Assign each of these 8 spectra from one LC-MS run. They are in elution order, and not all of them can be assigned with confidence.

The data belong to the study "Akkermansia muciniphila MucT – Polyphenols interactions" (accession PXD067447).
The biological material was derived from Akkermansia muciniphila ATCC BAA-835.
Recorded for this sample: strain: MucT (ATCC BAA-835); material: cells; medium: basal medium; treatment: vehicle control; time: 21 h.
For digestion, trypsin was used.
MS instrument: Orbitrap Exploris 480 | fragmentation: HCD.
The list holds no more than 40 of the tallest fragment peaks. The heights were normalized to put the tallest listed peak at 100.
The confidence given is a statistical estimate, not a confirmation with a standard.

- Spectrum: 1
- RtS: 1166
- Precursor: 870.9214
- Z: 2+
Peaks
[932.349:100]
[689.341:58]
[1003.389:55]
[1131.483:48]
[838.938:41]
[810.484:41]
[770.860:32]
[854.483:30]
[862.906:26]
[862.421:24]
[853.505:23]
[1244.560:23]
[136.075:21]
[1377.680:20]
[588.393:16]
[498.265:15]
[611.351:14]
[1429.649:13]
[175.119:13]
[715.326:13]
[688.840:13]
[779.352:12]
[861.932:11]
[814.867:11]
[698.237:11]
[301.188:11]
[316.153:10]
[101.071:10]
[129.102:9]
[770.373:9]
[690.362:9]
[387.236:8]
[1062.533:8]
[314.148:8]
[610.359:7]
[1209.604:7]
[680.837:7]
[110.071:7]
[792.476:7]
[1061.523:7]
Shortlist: no peptide assigned
Precursor neutral mass: 1739.828 Da

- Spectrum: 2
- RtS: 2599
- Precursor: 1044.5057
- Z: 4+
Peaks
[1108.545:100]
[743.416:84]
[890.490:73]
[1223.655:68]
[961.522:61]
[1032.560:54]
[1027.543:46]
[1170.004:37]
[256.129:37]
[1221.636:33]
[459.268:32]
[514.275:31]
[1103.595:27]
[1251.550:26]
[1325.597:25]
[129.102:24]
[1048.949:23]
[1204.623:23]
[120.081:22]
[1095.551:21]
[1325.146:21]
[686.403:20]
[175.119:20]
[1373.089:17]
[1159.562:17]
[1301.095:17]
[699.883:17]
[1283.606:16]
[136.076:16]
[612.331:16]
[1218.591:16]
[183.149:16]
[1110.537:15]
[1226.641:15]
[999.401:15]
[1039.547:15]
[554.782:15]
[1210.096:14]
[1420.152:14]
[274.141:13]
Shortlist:
- ATTMPLVFQSRDWTHGVYVGATM(+15.99)GSEMTAAAFGNIGQVR via the M+1 peak (more likely than not)
- ATTMPLVFQSRDWTHGVYVGATMGSEM(+15.99)TAAAFGNIGQVR via the M+1 peak (less likely)
The doubt is over which residue is modified.
Precursor neutral mass: 4173.994 Da (M+1 peak)
Fragment annotation for the first candidate: 175.119: y1, 459.268: y4, 686.403: y6, 743.416: y7, 890.490: y8, 961.522: y9, 1032.560: y10, 1103.595: y11, 1204.623: y12, 274.141: b3, 1095.551: b19++, 1159.562: b21++, 1210.096: b22++, 1283.606: b23++, 1420.152: b26++, 256.129: b3-H2O, 120.081: imm F, 136.076: imm Y

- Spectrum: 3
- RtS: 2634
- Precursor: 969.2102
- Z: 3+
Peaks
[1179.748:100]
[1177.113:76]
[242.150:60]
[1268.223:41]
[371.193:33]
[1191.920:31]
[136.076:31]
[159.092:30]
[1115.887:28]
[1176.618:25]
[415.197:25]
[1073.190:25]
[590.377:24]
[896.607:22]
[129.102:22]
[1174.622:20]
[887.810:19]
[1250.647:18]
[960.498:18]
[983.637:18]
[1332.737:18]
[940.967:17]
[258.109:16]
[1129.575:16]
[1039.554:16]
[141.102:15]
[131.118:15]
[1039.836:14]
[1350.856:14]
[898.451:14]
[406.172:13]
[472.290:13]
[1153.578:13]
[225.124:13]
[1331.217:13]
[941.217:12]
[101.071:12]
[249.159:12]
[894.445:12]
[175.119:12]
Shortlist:
- IQEPISTEETWLQGIPVSPGIALGKIK via the M+1 peak (about even)
- IQEPISTEETWLQ(+0.98)GIPVSPGIALGKIK (less likely)
Either deamidation, or the instrument picked a heavier isotope.
Precursor neutral mass: 2904.609 Da (M+1 peak)
Fragment annotation for the first candidate: 1179.748: y12, 590.377: y12++, 242.150: b2, 371.193: b3, 898.451: b8, 129.102: y1-H2O, 225.124: b2-NH3, 101.071: imm Q, 159.092: imm W

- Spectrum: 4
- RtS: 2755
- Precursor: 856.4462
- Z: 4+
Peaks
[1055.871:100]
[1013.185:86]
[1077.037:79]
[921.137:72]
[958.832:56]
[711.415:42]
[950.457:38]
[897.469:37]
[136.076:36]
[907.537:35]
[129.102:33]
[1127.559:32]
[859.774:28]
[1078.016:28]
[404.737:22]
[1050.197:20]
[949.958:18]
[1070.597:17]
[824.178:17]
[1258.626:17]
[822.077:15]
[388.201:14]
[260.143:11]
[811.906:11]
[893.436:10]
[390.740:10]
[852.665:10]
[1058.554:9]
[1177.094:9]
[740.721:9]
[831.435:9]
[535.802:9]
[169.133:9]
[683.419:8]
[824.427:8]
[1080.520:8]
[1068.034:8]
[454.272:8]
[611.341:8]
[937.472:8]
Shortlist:
- GVRLDGLPVYVTPGSCGLGT(-18.01)LSM(+15.99)FLNTCKAAGVK (less likely)
- GVRLDGLPVYVTPGSCGLGTLSM(+15.99)FLNT(-18.01)CKAAGVK (less likely)
- GVRLDGLPVYVTPGS(-18.01)CGLGTLSM(+15.99)FLNTCKAAGVK (less likely)
- GVRLDGLPVYVTPGSCGLGTLS(-18.01)M(+15.99)FLNTCKAAGVK (less likely)
The doubt is over which residue is modified.
Precursor neutral mass: 3421.756 Da
Fragment annotation for the first candidate: 1077.037: y22++, 1127.559: y23++, 1177.094: y24++, 1258.626: y25++, 711.415: b7, 404.737: b8++, 907.537: b9, 454.272: b9++, 1070.597: b10, 535.802: b10++, 1068.034: y22-H2O++, 129.102: a2, 683.419: a7, 136.076: imm Y

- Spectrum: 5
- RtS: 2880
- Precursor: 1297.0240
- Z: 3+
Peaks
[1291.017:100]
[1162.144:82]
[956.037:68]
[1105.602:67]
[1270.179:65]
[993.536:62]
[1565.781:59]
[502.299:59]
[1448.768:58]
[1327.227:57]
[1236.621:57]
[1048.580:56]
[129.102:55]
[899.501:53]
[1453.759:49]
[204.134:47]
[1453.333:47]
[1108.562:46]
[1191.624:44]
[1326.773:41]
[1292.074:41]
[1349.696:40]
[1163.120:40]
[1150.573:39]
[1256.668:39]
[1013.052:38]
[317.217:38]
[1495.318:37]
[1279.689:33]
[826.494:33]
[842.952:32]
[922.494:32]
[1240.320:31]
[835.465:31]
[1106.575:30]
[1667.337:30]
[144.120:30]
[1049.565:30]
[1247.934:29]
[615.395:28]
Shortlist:
- GITEGVDVELHKVGLHLINANITDIQDASGYINALGK via the M+1 peak (highly likely)
Modified residues: none
Cleavages seen: 17 of 36
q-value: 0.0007
Precursor neutral mass: 3888.050 Da (M+1 peak)
Fragment annotation: 204.134: y2, 317.217: y3, 502.299: y5, 835.465: y8, 922.494: y9, 993.536: y10, 1108.562: y11, 1236.621: y12, 1349.696: y13, 1565.781: y15, 1150.573: b11, 842.952: b16++, 899.501: b17++, 956.037: b18++, 1013.052: b19++, 1048.580: b20++, 1105.602: b21++, 1162.144: b22++, 1270.179: b24++, 129.102: y1-H2O, 1291.017: p-NH3+++

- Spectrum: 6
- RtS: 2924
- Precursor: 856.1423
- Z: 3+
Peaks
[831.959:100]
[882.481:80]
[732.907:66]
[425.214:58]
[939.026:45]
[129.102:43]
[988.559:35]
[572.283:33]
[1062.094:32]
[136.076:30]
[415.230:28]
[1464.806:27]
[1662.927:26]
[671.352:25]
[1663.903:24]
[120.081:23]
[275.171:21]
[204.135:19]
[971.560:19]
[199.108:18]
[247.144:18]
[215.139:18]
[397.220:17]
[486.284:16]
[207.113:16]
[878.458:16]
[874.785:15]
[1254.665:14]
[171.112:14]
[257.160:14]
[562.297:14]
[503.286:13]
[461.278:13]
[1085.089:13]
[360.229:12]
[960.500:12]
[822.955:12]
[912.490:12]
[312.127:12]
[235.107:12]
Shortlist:
- GTGGGLFVITPTPITFKEFVEVAGK via the M+1 peak (highly likely)
Modified residues: none
Cleavages seen: 11 of 24
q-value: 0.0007
Precursor neutral mass: 2565.405 Da (M+1 peak)
Fragment annotation: 204.135: y2, 275.171: y3, 503.286: y5, 878.458: y8, 1254.665: y11, 1464.806: y13, 732.907: y13++, 1662.927: y15, 831.959: y15++, 882.481: y16++, 939.026: y17++, 988.559: y18++, 1062.094: y19++, 129.102: y1-H2O, 257.160: y3-H2O, 822.955: y15-H2O++, 312.127: b5-H2O, 425.214: b6-H2O, 572.283: b7-H2O, 671.352: b8-H2O, 171.112: int GL, 199.108: int TP, 215.139: int IT, 247.144: int FV, 360.229: int LFV, 461.278: int FVIT, 120.081: imm F

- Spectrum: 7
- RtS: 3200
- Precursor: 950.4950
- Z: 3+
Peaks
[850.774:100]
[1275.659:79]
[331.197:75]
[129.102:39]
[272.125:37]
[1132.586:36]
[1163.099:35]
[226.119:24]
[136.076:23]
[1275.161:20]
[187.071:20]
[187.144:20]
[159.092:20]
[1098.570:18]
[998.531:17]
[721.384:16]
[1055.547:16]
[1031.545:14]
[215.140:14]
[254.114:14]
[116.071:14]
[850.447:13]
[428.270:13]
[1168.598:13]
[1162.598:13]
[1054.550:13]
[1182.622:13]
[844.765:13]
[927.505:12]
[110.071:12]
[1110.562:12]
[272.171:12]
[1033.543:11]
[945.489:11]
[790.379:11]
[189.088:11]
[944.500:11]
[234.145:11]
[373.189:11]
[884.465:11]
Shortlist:
- DALPQEEAAALEEWLKGLYPDKFSK via the M+1 peak (highly likely)
Modified residues: none
Cleavages seen: 8 of 24
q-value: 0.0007
Precursor neutral mass: 2848.463 Da (M+1 peak)
Fragment annotation: 234.145: y2, 721.384: y6, 884.465: y7, 1054.550: y9, 1033.543: y18++, 1162.598: y20++, 1275.161: y22++, 187.071: b2, 129.102: y1-H2O, 1055.547: b19-H2O++, 136.076: imm Y, 159.092: imm W, 1163.099: y20++ 13C, 1275.659: y22++ 13C

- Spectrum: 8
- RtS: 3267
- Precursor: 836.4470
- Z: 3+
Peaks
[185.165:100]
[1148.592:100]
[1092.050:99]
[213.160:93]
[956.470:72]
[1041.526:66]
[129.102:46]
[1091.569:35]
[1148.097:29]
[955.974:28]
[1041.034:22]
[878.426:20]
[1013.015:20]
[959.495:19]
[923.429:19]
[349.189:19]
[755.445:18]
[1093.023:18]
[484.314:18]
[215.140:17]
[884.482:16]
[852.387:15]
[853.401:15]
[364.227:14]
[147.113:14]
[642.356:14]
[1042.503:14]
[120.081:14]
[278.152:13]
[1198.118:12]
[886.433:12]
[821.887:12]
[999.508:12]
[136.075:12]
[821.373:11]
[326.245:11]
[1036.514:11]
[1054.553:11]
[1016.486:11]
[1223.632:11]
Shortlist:
- IVITGIGVISPLGNDLASTWEAMK and a sodium ion in place of a proton (+21.982 Da), position not fixed by the fragments (highly likely)
Precursor neutral mass: 2506.319 Da
Fragment annotation: 147.113: y1, 278.152: y2, 349.189: y3, 852.387: y7, 923.429: y8, 1036.514: y9, 821.373: y15++, 955.974: y18++, 1041.034: y20++, 1148.097: y22++, 213.160: b2, 326.245: b3, 484.314: b5, 129.102: y1-H2O, 185.165: a2